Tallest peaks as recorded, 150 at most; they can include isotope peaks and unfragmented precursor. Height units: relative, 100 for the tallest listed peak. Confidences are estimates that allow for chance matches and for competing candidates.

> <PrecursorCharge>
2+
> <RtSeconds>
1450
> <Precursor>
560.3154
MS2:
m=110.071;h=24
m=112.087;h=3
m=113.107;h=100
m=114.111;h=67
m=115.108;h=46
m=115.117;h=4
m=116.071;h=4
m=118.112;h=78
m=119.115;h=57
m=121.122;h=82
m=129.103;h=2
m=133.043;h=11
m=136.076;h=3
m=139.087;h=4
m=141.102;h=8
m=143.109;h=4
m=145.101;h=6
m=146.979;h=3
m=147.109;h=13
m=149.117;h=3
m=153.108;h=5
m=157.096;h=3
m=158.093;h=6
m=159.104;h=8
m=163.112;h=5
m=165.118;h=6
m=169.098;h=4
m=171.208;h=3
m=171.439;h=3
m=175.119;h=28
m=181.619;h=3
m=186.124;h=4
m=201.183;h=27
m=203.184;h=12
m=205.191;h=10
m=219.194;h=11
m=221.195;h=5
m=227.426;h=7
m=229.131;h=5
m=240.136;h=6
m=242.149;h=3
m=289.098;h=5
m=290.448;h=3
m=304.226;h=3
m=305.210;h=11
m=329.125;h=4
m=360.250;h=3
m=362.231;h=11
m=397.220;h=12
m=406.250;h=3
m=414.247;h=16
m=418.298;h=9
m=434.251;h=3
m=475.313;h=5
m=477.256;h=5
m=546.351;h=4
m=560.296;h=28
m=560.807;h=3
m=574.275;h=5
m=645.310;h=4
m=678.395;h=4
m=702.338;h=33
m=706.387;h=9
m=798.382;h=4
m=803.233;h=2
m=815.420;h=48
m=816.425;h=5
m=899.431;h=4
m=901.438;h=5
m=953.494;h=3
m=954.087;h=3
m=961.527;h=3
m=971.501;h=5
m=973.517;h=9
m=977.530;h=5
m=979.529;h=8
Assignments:
112.087  R-NH3 immonium
113.107  reporter
114.111  reporter
115.108  reporter
115.117  reporter
118.112  reporter
119.115  reporter
121.122  reporter
133.043  C(cam) immonium
158.093  y1-NH3
175.119  y1
229.131  y2-NH3
240.136  internal-PAA
289.098  internal-GAC(+57.02)
305.210  cleaved tag
329.125  internal-AC(+57.02)P
397.220  y4-NH3
414.247  y4
418.298  b1
475.313  b2
546.351  b3
574.275  y5
645.310  y6
678.395  a4
702.338  y7
706.387  b4
Best match: (+304.21)-IGAC(+57.02)PAAR [confident]
Modified residues: an iTRAQ 8-plex tag on the N-terminus and carbamidomethylation on C4
Elemental formula: C40[13C]7H82N15[15N]O13S
Precursor mass error: -1.0 ppm
Matched intensity: 63%
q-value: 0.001
Residues whose order the peaks leave open: P5-A7

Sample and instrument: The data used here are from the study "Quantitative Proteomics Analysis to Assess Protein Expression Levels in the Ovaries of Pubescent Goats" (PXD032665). The analysed material came from Capra hircus. The sample: strain: Anhui white goat; material: ovary; itraq mix: prepubertal and pubertal ovaries. Proteolytic enzyme: trypsin. Run on Q Exactive HF.